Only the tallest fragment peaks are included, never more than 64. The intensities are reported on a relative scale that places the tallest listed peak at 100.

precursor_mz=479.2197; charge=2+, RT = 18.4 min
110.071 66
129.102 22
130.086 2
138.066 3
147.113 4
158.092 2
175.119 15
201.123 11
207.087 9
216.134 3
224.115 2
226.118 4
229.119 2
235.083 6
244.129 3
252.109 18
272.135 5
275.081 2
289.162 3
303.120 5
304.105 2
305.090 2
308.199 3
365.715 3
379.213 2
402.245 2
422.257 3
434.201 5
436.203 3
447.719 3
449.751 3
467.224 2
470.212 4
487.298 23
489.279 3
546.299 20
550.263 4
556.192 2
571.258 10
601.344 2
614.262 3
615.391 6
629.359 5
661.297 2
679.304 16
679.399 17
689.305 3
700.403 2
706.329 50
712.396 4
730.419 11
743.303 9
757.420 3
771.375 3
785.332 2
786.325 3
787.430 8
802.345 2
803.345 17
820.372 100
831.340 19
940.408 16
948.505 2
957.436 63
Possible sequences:
* HNC(cam)GSINR (confidence 0.99)
Modifications: carbamidomethylation on C3
Formula: C36H60N16O13S
Calculated monoisotopic mass: 956.4246 Da
Error: +0.2 ppm
Explained intensity: 61%
Bonds covered: 7 of 7
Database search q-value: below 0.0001
Precursor neutral mass: 956.425 Da
Stretches of unproven order: none
Explained peaks: 820.372: y7; 110.071: H immonium; 957.436: precursor; 706.329: y6; 546.299: y5; 252.109: b2; 803.345: y7-NH3; 175.119: y1; 201.123: internal-SI; 235.083: b4++; 272.135: y2-NH3; 470.212: precursor-H2O++; 689.305: y6-NH3; 489.279: y4; 289.162: y2; 224.115: a2; 275.081: internal-NC(cam); 402.245: y3; 556.192: b5; 158.092: y1-NH3; 305.090: internal-C(cam)GS

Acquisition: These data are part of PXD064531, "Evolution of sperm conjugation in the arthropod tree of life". The study traces how sperm conjugation evolved across arthropods and uses comparative proteomics of spermatostyles (sperm conjugate structures) from true bugs to test for molecular convergence with beetles. Spermatostyles pooled from several males were prepared in two replicate samples per species, each split into four gel slices. Sample conditions: organism: Cuerna striata; material: spermatostyles (pooled from several males); extract: SDS-PAGE gel slice, in-gel tryptic digest; fraction: gel slice 2. Enzyme: trypsin. Run on Orbitrap Fusion Lumos.